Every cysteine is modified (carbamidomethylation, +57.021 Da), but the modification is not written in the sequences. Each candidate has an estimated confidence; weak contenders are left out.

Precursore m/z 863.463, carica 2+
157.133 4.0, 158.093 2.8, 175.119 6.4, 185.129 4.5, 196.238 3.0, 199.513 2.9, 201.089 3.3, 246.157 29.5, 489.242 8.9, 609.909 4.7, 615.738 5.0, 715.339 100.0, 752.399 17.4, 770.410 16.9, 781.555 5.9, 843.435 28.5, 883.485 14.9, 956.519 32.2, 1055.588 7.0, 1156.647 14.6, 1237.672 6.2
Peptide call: ALAEGQTVLKPEGGEAR
Estimated probability: 0.99
Matched intensity: 93% | Bond coverage: 9 of 16 | Taxon: Homo sapiens | Stretches of unproven order: A1-L2, A3-Q6, P11-E12, G13-E15
Peak annotations:
715.339  y7
956.519  y9
246.157  y2
843.435  y8
752.399  b8-H2O
770.410  b8
883.485  b9
1156.647  y11
489.242  y5
1055.588  y10
175.119  y1
1237.672  b12
185.129  b2
157.133  a2
201.089  internal AE
158.093  y1-NH3

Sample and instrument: The sample under study is from Homo sapiens. The fragmentation method was HCD.